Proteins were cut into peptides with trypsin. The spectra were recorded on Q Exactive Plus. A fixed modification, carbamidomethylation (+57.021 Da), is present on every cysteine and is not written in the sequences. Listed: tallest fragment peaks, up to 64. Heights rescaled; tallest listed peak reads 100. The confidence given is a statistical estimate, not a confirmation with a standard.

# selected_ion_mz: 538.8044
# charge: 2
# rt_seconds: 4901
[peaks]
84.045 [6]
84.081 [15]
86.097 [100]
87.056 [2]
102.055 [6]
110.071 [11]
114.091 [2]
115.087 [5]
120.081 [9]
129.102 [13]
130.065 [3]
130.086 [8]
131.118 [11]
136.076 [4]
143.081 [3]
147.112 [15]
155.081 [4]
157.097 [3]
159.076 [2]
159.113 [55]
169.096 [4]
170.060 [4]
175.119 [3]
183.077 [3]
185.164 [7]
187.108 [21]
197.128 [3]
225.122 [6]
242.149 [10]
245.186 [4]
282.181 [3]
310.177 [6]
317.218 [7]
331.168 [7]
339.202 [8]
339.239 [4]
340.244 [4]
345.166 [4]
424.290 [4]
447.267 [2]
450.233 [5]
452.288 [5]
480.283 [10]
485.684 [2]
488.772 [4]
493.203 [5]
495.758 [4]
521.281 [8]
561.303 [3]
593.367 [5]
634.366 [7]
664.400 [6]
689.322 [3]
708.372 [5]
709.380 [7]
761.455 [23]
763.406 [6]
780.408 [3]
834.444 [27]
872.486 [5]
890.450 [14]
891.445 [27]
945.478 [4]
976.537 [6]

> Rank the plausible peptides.
SVEPALGIYK
Match confidence: 99%

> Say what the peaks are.
147.112: y1 +K
310.177: y2 +Y
480.283: y4 +GI
593.367: y5 +L
664.400: y6 +A
761.455: y7 +P
187.108: b2 +SV
129.102: y1-H2O
130.086: y1-NH3
872.486: y8-H2O
169.096: b2-H2O
159.113: a2
242.149: internal ALG
282.181: internal PAL
339.202: internal PALG
452.288: internal PALGI
84.045: Imm-E-H2O
84.081: Imm-K-NH3
86.097: Imm-L/I
102.055: Imm-E
136.076: Imm-Y

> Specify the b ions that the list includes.
b2.

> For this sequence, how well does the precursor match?
+2.7 ppm, based on a calculated m/z of 538.8030.

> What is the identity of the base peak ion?
Ion: Imm-L/I. m/z: 86.097. Corresponds to the immonium ion of leucine or isoleucine.

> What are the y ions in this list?
y1, y2, y4, y5, y6 and y7.